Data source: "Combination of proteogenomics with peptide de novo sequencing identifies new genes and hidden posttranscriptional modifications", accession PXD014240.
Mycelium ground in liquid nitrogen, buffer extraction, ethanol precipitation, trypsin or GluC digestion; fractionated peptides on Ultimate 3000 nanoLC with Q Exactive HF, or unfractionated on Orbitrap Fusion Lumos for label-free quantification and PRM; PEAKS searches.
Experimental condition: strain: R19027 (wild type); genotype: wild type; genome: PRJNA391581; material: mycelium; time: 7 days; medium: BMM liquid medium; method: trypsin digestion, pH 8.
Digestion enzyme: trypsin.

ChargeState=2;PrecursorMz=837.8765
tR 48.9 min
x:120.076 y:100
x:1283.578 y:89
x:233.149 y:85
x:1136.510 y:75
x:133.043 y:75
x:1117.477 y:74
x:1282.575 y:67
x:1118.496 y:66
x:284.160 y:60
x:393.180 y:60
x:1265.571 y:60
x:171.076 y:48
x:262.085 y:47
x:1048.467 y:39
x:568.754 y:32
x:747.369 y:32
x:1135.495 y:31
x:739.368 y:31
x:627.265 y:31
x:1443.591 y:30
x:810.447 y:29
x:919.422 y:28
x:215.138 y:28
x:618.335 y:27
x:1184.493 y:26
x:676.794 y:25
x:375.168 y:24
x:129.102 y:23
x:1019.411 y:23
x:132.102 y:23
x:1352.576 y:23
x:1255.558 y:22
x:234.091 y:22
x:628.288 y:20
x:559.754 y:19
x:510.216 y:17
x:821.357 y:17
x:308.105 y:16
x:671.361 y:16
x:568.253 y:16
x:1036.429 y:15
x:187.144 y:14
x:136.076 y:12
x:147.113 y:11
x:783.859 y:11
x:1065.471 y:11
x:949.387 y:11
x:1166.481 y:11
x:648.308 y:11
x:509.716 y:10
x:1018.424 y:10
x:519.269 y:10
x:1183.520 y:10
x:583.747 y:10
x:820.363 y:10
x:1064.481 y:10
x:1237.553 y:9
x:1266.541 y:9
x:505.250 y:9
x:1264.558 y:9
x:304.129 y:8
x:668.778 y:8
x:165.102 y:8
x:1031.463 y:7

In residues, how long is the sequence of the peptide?
Peptide length = 15 residues.

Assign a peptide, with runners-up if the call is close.
VPGNHLEGDESFC[Carbamidomethyl]TL (99%)

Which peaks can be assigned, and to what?
  132.102 y1
  133.043 imm. C(cam)
  215.138 y2-H2O
  233.149 y2
  375.168 y3-H2O
  393.180 y3
  505.250 b5
  519.269 int(PGNHL)
  568.253 b11++
  618.335 b6
  648.308 int(PGNHLE)
  747.369 b7
  919.422 b9
  1048.467 b10
  1135.495 b11
  1264.558 b12-H2O
  1282.575 b12
  1283.578 b12 isotope

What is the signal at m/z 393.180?
m/z: 393.180 | Ion: y3 | Description: the last 3 residues (CTL), charge 1+